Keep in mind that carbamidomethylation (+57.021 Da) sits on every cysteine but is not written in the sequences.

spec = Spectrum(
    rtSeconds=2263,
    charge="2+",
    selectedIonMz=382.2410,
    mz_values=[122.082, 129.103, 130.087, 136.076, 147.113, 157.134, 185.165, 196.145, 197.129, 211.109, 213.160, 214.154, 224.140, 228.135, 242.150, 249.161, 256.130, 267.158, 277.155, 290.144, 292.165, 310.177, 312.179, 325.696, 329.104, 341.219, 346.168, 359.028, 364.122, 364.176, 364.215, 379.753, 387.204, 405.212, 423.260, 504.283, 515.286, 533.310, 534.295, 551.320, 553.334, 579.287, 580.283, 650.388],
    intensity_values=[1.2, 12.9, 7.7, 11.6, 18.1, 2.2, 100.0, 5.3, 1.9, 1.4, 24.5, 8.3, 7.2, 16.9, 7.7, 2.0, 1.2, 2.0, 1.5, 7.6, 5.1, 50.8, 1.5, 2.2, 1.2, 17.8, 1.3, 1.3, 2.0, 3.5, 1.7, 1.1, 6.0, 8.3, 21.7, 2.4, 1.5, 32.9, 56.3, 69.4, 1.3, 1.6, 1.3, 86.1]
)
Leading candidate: IVQIYK
Confidence: probable, 85%
Could also be: LVQLYK (outside chance, 10%)
Mods: none; Formula: C37H62N8O9; Precursor mass error: +4.5 ppm; Intensity explained: 91%; Backbone bonds with an ion: 5 of 5; Observed mass: 762.467 Da; Residues the ladder does not order: none
Annotated peaks, assuming the first:
ion	m/z
y1-H2O	129.103
y1-NH3	130.087
immonium Y	136.076
y1	147.113
a2	185.165
b2	213.160
int QI-CO	214.154
int VQ	228.135
int QI	242.150
int IY-CO	249.161
int IY	277.155
y2-H2O	292.165
y2	310.177
y5++	325.696
b3	341.219
int QIY	405.212
y3	423.260
int VQIY	504.283
y4-H2O	533.310
y4-NH3	534.295
y4	551.320
y5	650.388

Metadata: Taxonomy: Homo sapiens. Protein cleavage by trypsin. Spectra were acquired by HCD fragmentation.